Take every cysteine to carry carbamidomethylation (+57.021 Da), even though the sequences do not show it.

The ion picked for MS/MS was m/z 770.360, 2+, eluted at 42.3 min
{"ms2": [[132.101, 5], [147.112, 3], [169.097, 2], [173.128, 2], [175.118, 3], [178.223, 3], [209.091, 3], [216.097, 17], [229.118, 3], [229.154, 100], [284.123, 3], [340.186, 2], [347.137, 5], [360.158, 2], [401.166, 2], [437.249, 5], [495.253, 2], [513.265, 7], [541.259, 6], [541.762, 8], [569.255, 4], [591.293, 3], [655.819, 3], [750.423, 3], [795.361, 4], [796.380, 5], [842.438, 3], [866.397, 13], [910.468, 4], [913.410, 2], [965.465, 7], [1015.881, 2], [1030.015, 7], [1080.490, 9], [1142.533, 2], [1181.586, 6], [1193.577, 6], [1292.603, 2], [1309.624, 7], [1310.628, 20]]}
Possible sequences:
1. TNMLDVANEDYVR, very strong, 99%
Elemental formula: C64H102N18O24S; Monoisotopic mass: 1538.7035 Da; Bonds covered: 8 of 12; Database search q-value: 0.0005; From protein: Binding-protein-dependent transport systems inner membrane component (MSMEI_0625, I7G245); Location: 202-214; Species: Mycolicibacterium smegmatis; Precursor neutral mass: 1538.705 Da; Residues the ladder does not order: T1-N2, N8-D10, Y11-V12
Peak identities: y1 (175.118), y3 (437.249), y6 (795.361), y7 (866.397), y8 (965.465), y9 (1080.490), y10 (1193.577), b2 (216.097), b3 (347.137), internal-MLD (360.158)

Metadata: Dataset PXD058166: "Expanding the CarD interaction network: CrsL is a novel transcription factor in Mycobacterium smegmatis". The biological source of the sample is Mycolicibacterium smegmatis. Sample details: material: cells; genotype: CarD-FLAG; treatment: anhydrotetracycline induction; dose: 1 ng/mL anhydrotetracycline; time: stationary phase (24 h); medium: Middlebrook 7H9 with 0.2% glycerol and 0.05% Tween 80; extract: anti-FLAG immunoprecipitation eluate. For digestion, trypsin was used. The instrument was Orbitrap Fusion Lumos, and the fragmentation method was HCD.